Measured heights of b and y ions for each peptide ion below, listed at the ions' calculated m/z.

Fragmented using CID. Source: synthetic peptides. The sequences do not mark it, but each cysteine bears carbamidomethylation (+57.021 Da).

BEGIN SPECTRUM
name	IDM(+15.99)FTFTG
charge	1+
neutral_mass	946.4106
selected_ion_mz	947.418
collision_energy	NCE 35
MZ	RA	Annotation
376.154	30	b3
523.222	80	b4
572.271	40	y5
624.270	200	b5
719.307	60	y6
771.338	999	b6
834.334	20	y7
872.386	529	b7
END SPECTRUM

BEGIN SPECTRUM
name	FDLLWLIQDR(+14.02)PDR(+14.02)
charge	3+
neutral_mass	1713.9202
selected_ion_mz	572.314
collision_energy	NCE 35
MZ	RA	Annotation
189.135	20	y1
263.103	110	b2
286.169	50	y4²⁺
343.683	30	y5²⁺
376.187	220	b3
407.712	80	y6²⁺
464.254	280	y7²⁺
489.271	200	b4
520.796	350	y8²⁺
613.836	999	y9²⁺
657.864	40	b10²⁺
670.378	559	y10²⁺
675.350	90	b5
686.358	10	y5
726.920	999	y11²⁺
784.433	140	y12²⁺
788.434	50	b6
901.518	40	b7
END SPECTRUM

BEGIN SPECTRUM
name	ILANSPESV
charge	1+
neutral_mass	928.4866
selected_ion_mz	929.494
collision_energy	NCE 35
MZ	RA	Annotation
431.214	999	y4
499.287	410	b5
518.246	300	y5
596.340	220	b6
632.289	230	y6
703.326	759	y7
725.383	400	b7
812.415	989	b8
816.410	80	y8
END SPECTRUM

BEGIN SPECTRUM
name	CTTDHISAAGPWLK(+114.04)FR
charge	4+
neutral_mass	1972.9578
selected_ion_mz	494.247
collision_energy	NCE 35
MZ	RA	Annotation
175.119	40	y1
226.475	20	y4³⁺
262.086	40	b2
282.666	110	y3²⁺
288.501	20	y5³⁺
308.113	50	b5²⁺
322.187	529	y2
339.208	290	y4²⁺
339.859	20	y7³⁺
363.133	20	b3
364.655	100	b6²⁺
387.217	20	y9³⁺
408.171	50	b7²⁺
416.228	20	y10³⁺
432.248	50	y5²⁺
443.690	30	b8²⁺
453.923	80	y11³⁺
478.160	60	b4
479.208	120	b9²⁺
480.774	300	y6²⁺
507.719	150	b10²⁺
509.285	80	y7²⁺
544.804	100	y8²⁺
551.600	150	b14³⁺
556.245	280	b11²⁺
564.325	999	y3
571.634	230	y14³⁺
580.322	100	y9²⁺
600.623	40	b15³⁺
605.316	60	y15³⁺
615.219	220	b5
623.838	260	y10²⁺
649.285	579	b12²⁺
677.409	320	y4
680.380	50	y11²⁺
705.827	190	b13²⁺
728.303	50	b6
748.910	30	y12²⁺
815.335	10	b7
826.896	10	b14²⁺
863.489	50	y5
886.372	20	b8
957.409	70	b9
1014.431	80	b10
END SPECTRUM

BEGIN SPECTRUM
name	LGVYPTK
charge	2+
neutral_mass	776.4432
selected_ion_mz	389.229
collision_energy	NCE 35
MZ	RA	Annotation
147.113	40	y1
171.113	390	b2
248.160	20	y2
270.181	230	b3
304.176	120	y5²⁺
332.687	20	y6²⁺
345.213	350	y3
433.245	80	b4
508.277	899	y4
530.297	10	b5
607.345	959	y5
631.345	40	b6
664.366	999	y6
END SPECTRUM

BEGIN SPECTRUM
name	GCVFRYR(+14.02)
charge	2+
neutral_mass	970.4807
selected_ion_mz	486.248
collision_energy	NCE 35
MZ	RA	Annotation
189.135	999	y1
218.059	969	b2
310.652	30	b5²⁺
317.128	420	b3
328.187	200	y4²⁺
352.198	749	y2
377.722	679	y5²⁺
392.184	80	b6²⁺
457.737	250	y6²⁺
464.196	420	b4
508.299	110	y3
620.297	609	b5
655.367	340	y4
754.436	180	y5
783.361	929	b6
END SPECTRUM

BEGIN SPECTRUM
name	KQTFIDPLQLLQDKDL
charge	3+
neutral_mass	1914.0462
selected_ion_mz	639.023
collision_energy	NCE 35
MZ	RA	Annotation
247.129	30	y2
415.724	10	b7²⁺
472.266	20	b8²⁺
486.772	30	y8²⁺
490.251	50	y4
536.295	70	b9²⁺
591.840	20	y10²⁺
592.837	120	b10²⁺
618.361	140	b5
649.354	50	y11²⁺
713.409	80	b12²⁺
731.393	60	y6
733.388	40	b6
770.922	30	b13²⁺
834.970	280	b14²⁺
844.477	40	y7
892.483	999	b15²⁺
893.983	100	y15²⁺
943.525	30	b8
972.536	20	y8
1071.583	10	b9
END SPECTRUM

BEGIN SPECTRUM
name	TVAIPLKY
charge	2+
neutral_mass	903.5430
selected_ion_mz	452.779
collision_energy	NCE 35
MZ	RA	Annotation
182.081	150	y1
201.123	220	b2
272.160	100	b3
310.176	40	y2
352.721	20	y6²⁺
362.242	100	b7²⁺
385.245	430	b4
402.255	10	y7²⁺
423.260	20	y3
482.297	10	b5
520.313	999	y4
595.381	40	b6
633.397	120	y5
704.434	609	y6
723.476	130	b7
END SPECTRUM